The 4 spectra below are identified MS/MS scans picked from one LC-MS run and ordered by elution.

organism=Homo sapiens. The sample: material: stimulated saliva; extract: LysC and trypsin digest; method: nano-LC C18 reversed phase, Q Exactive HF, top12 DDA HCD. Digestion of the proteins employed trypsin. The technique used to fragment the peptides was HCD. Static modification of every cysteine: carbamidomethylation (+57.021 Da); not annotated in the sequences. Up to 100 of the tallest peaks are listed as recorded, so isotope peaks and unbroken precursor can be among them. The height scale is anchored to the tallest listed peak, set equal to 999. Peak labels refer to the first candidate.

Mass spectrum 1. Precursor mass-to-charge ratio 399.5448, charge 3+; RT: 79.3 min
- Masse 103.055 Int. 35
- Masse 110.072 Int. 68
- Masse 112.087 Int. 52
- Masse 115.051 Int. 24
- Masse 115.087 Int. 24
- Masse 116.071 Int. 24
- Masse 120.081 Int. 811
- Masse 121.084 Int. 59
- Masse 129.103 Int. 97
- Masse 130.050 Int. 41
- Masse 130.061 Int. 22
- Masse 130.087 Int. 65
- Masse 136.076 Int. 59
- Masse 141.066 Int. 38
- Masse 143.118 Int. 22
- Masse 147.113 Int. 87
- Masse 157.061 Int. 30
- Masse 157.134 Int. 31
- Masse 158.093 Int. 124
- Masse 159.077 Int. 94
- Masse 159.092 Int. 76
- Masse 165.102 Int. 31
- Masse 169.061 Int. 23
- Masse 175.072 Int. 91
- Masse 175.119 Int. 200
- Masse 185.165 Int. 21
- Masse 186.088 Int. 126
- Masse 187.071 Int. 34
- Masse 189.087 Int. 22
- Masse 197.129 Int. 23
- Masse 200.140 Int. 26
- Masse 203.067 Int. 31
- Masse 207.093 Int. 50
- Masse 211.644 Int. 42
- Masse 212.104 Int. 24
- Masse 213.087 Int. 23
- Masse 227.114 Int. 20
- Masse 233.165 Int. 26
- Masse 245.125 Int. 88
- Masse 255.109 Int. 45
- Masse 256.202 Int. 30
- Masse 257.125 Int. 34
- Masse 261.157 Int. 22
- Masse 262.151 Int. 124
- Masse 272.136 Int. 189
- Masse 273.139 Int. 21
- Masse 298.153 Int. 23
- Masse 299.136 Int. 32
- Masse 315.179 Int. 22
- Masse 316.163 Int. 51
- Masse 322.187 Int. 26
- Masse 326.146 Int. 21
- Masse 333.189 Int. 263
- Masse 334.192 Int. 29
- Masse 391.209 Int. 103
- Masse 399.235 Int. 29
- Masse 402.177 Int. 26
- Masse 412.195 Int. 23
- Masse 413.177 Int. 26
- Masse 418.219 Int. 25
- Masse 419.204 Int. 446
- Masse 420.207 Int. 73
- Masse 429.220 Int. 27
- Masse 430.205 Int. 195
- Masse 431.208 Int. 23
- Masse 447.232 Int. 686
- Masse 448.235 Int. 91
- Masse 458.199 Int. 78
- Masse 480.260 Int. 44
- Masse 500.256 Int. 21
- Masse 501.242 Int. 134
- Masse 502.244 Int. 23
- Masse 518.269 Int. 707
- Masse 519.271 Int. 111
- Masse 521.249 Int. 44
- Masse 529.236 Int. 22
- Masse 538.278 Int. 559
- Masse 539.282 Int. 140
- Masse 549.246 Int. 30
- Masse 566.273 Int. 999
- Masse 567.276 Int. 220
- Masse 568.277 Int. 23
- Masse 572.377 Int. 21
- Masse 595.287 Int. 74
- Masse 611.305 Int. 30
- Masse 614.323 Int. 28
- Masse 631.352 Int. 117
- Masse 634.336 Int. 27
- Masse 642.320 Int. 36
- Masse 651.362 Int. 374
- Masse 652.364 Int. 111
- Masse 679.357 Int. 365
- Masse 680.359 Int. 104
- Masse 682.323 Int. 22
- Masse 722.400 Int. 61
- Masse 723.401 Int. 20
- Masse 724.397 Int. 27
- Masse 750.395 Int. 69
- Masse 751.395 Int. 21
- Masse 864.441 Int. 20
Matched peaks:
b4: 566.27
Imm-F: 120.08
y5: 518.27
y4: 447.23
a4: 538.28
b3: 419.20
a5: 651.36
b5: 679.36
y3: 333.19
b4+i: 567.28
y1: 175.12
y4-NH3: 430.21
b2: 272.14
a4+i: 539.28
y5-NH3: 501.24
internal AN: 186.09
y1-NH3: 158.09
y2: 262.15
y6: 631.35
y5+i: 519.27
a5+i: 652.36
b5+i: 680.36
a3: 391.21
internal AS: 159.08
y4+i: 448.24
y2-NH3: 245.13
b3+i: 420.21
b6: 750.40
a6: 722.40
Imm-F+i: 121.08
Imm-R-NH3: 112.09
y3-NH3: 316.16
b2-NH3: 255.11
internal AS-H2O: 141.07
internal ANA: 257.13
b4-NH3: 549.25
y3+i: 334.19
y6-NH3: 614.32
y4-H2O: 429.22
b3-NH3: 402.18
y4-NH3+i: 431.21
y5-NH3+i: 502.24
b4+2i: 568.28
y3-H2O: 315.18
b6+i: 751.40
y5-H2O: 500.26
b2+i: 273.14
a6+i: 723.40
b7: 864.44
Plausible peptides:
- RDFFLANASR, near certain, 99%
Formula: C53H81N17O15
Protein: Calpain-1 catalytic subunit (CAPN1, P07384)

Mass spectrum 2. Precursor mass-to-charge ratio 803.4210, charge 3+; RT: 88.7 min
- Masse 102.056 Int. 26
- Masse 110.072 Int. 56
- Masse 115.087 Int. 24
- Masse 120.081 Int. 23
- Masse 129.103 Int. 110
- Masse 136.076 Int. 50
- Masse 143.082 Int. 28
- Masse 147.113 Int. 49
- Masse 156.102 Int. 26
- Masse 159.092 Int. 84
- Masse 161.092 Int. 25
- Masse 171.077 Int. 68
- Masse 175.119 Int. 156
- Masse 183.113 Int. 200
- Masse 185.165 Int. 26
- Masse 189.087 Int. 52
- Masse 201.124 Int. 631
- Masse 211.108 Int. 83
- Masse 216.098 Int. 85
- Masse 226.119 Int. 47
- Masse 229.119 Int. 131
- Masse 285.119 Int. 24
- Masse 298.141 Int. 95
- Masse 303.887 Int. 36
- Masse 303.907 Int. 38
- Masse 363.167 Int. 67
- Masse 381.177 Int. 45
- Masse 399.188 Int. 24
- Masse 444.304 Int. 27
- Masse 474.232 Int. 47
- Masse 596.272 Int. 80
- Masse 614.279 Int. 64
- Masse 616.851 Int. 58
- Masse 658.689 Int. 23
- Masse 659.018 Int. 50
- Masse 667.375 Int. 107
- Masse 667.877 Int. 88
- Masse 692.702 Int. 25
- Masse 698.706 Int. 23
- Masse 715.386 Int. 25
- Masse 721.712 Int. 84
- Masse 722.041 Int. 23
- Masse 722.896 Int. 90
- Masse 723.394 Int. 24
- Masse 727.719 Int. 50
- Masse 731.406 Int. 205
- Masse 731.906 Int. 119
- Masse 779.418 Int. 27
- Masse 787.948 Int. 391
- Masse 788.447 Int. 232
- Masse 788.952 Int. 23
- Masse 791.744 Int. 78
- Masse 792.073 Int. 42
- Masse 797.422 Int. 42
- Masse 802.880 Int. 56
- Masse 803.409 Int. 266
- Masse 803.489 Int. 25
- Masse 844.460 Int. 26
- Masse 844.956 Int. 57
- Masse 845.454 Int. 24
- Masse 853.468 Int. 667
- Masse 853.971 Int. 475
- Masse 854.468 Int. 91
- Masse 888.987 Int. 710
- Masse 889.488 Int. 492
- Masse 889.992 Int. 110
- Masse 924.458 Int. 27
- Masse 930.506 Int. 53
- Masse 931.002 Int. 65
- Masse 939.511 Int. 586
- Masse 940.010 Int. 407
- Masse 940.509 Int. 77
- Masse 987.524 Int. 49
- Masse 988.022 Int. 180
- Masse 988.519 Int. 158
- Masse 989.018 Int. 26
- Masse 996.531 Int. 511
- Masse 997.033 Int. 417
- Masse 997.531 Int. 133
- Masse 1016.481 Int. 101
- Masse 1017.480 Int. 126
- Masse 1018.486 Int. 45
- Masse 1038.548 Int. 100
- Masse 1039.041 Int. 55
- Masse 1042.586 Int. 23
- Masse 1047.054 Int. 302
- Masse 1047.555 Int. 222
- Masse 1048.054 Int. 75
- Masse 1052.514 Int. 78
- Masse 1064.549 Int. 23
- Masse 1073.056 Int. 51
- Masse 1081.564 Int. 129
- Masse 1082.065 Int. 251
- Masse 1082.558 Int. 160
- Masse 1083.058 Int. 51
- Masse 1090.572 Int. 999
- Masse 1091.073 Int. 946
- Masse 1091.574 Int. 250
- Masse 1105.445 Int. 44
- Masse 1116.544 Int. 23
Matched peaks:
y19^2: 1090.57
y19^2+i: 1091.07
y15^2: 888.99
y14^2: 853.47
a2: 201.12
y16^2: 939.51
y17^2: 996.53
y15^2+i: 889.49
y14^2+i: 853.97
y17^2+i: 997.03
y16^2+i: 940.01
y13^2: 787.95
y18^2: 1047.05
y19-NH3^2: 1082.07
y19^2+2i: 1091.57
y13^2+i: 788.45
y18^2+i: 1047.56
y12^2: 731.41
y17-NH3^2: 988.02
y19-NH3^2+i: 1082.56
y17-NH3^2+i: 988.52
y1: 175.12
y17^2+2i: 997.53
b2: 229.12
y19-H2O^2: 1081.56
y12^2+i: 731.91
y15^2+2i: 889.99
y11^2: 667.38
y18-NH3^2: 1038.55
b3-H2O: 298.14
y14^2+2i: 854.47
y12-NH3^2: 722.90
y11^2+i: 667.88
internal TN: 216.10
b2-H2O: 211.11
y16^2+2i: 940.51
y18^2+2i: 1048.05
internal ST-H2O: 171.08
y16-H2O^2+i: 931.00
b6-H2O: 614.28
y10^2: 616.85
y14-NH3^2: 844.96
y18-NH3^2+i: 1039.04
y16-H2O^2: 930.51
internal ST: 189.09
y19-NH3^2+2i: 1083.06
y17-H2O^2: 987.52
prec-H2O^3: 797.42
y3: 444.30
a1: 102.06
y17-NH3^2+2i: 989.02
y14-H2O^2: 844.46
internal ST-CO: 161.09
b4-H2O: 399.19
y14-NH3^2+i: 845.45
y12-NH3^2+i: 723.39
y13^2+2i: 788.95
Plausible peptides:
- EVSTNTAMIQTSKTEITELRR, near certain, 99%
Formula: C99H174N30O37S
Protein: Keratin, type I cytoskeletal 13 (KRT13, P13646)

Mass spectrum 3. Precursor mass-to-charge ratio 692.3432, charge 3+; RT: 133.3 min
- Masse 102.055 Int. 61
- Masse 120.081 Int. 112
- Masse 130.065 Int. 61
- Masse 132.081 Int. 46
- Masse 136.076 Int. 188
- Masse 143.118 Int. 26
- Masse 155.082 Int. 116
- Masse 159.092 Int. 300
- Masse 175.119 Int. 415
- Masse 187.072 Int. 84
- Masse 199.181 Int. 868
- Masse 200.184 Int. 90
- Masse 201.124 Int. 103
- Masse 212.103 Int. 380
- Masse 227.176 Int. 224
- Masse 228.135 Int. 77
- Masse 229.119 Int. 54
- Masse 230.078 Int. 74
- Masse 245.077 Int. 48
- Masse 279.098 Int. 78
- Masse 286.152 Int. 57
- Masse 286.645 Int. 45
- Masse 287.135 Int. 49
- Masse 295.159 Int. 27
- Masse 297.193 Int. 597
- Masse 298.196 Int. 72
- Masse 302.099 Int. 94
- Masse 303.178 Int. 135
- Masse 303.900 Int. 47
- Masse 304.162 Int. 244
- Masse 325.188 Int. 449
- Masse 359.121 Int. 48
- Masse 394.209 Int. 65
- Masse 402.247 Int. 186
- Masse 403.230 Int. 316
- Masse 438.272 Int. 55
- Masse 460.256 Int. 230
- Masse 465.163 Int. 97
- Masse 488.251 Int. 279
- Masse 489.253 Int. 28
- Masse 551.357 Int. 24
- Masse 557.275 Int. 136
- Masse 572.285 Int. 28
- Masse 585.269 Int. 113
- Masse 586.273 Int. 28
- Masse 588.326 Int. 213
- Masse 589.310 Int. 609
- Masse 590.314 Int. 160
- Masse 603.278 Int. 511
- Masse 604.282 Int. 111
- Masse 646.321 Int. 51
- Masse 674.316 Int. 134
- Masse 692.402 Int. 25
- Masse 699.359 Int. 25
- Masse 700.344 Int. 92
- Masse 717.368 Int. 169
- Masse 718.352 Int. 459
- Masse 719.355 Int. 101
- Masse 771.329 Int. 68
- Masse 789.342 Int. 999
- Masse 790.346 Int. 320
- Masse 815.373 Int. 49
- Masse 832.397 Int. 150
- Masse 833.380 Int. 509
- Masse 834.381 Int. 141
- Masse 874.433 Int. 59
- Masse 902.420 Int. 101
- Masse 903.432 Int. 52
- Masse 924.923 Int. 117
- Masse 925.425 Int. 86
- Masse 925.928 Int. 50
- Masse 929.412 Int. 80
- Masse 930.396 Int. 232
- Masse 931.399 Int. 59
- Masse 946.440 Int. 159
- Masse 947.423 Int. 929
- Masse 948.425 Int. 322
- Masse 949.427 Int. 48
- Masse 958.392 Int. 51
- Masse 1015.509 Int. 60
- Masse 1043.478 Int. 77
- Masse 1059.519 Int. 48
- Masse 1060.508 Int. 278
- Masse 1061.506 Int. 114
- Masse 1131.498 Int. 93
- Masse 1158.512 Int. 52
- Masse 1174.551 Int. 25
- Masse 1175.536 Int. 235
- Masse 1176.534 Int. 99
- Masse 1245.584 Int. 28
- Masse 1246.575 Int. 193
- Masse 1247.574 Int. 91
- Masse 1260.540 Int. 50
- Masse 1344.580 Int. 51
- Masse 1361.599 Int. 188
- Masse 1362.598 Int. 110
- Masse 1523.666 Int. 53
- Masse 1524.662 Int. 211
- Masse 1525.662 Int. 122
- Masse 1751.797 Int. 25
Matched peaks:
y7: 947.42
a2: 199.18
y4: 589.31
internal PGGIYD: 603.28
y6: 833.38
y5: 718.35
internal IPGG: 325.19
y1: 175.12
internal PGG: 212.10
y7+i: 948.43
y3: 403.23
Imm-W: 159.09
internal PGGIY: 488.25
y8: 1060.51
y2: 304.16
y9: 1175.54
y7-NH3: 930.40
b2: 227.18
y12: 1524.66
y10: 1246.58
y11: 1361.60
Imm-Y: 136.08
y4+i: 590.31
y6+i: 834.38
y12+i: 1525.66
y16^2: 924.92
internal PG: 155.08
y8+i: 1061.51
internal PGGIYD+i: 604.28
y11+i: 1362.60
internal DL-CO: 201.12
y5+i: 719.36
y9+i: 1176.53
internal YDAD: 465.16
internal DAD: 302.10
y5-H2O: 700.34
y10+i: 1247.57
a2+i: 200.18
y16^2+i: 925.43
internal DA: 187.07
y7-H2O: 929.41
internal YD: 279.10
y8-NH3: 1043.48
internal LN: 228.14
internal ND: 230.08
Imm-E: 102.06
b10: 1015.51
y7-NH3+i: 931.40
y2-H2O: 286.15
b5: 438.27
internal DL: 229.12
y9-NH3: 1158.51
y11-NH3: 1344.58
y16^2+2i: 925.93
y2-NH3: 287.14
y6-H2O: 815.37
internal DE: 245.08
internal NDE: 359.12
y7+2i: 949.43
y4-NH3^2: 286.65
internal PGGIY+i: 489.25
y4-NH3: 572.29
y4^2: 295.16
y15: 1751.80
b6: 551.36
Plausible peptides:
- IIPGGIYDADLNDEWVQ[+0.9840]R, near certain, 99%
Formula: C93H139N23O31
Protein: Cystatin-S (CST4, P01036)

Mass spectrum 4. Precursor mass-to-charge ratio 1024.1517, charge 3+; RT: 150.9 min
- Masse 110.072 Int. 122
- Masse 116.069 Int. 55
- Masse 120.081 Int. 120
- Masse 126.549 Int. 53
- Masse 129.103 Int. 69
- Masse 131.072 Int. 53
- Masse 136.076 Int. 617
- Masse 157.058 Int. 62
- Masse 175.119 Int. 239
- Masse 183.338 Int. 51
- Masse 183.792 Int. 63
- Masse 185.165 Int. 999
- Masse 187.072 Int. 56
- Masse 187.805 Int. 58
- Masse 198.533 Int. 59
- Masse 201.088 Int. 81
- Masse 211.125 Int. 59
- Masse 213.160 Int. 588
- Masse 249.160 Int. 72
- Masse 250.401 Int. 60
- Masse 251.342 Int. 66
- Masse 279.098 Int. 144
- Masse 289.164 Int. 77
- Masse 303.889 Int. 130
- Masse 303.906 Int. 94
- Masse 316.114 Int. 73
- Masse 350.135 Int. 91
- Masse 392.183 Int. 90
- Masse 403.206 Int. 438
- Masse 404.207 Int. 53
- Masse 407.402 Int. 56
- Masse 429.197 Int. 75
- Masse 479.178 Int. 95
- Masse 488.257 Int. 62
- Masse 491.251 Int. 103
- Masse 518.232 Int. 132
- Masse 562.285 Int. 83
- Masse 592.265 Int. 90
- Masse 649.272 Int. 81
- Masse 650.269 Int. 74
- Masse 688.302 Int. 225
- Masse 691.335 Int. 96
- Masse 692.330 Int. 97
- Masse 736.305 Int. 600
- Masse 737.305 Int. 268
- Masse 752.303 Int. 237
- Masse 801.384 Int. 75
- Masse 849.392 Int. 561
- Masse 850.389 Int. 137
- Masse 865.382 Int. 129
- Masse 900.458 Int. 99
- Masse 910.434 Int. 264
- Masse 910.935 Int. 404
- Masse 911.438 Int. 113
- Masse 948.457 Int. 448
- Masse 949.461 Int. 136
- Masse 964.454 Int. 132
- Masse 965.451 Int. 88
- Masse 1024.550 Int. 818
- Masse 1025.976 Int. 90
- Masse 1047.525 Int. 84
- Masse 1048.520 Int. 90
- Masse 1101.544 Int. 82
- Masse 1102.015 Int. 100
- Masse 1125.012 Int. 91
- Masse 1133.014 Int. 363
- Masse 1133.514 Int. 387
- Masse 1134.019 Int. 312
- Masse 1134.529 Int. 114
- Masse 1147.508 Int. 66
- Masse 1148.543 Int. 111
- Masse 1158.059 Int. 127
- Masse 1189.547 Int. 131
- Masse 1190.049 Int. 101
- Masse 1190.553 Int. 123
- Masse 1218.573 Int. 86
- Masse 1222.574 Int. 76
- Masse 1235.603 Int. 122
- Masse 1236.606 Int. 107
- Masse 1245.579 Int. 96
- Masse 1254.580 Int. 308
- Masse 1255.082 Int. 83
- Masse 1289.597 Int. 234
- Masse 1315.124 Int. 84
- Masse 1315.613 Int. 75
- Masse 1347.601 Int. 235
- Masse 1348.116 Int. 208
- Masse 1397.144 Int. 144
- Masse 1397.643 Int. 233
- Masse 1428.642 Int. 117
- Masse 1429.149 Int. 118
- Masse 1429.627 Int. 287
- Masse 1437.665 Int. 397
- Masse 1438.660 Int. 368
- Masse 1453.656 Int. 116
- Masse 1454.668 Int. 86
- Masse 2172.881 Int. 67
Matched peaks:
Imm-Y: 136.08
y6: 736.31
y7: 849.39
y8: 948.46
y3: 403.21
y13: 1437.67
y20^2+i: 1133.51
y13+i: 1438.66
y20^2: 1133.01
y20^2+2i: 1134.02
y6+i: 737.31
y1: 175.12
y23^2: 1289.60
y7+i: 850.39
y8+i: 949.46
y4: 518.23
Imm-H: 110.07
y11: 1235.60
y25^2+i: 1429.15
y25^2: 1428.64
y20^2+3i: 1134.53
y11+i: 1236.61
internal YDAE: 479.18
internal YDA: 350.14
internal LYD: 392.18
y9+i: 1048.52
y11-NH3: 1218.57
y9: 1047.53
y5: 649.27
y2: 289.16
internal DAEL: 429.20
internal DAE: 316.11
y3+i: 404.21
Plausible peptides:
- TLYDAELSQM[+15.9949]QSHISDTSVVLSMDNNR, very likely, 90%
Formula: C126H204N36O49S2